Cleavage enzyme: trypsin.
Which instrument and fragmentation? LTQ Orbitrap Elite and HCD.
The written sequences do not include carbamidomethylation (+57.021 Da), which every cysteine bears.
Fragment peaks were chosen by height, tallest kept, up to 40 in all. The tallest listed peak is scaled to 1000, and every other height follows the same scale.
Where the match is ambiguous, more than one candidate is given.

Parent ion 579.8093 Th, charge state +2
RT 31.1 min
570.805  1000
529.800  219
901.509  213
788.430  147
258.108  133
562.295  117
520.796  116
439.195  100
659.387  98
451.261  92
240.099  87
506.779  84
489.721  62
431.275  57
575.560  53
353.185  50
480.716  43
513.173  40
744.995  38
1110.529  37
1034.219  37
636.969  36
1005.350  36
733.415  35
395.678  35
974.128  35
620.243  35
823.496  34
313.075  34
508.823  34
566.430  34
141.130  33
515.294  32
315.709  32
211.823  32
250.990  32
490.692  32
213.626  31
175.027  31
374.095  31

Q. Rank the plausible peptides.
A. EQLEK[+100.0160]QRK
Probability correct: 0.95
Alternatives: none in contention

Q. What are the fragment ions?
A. 240.10 (b2-H2O) | 258.11 (b2) | 353.19 (b3-H2O) | 431.28 (y3) | 451.26 (y6++) | 506.78 (y7-NH3++) | 515.29 (y7++) | 570.81 (precursor-H2O++) | 659.39 (y4) | 788.43 (y5) | 901.51 (y6)

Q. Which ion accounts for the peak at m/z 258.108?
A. At m/z 258.108 the ion is b2, which denotes the first 2 residues (EQ), charge 1+.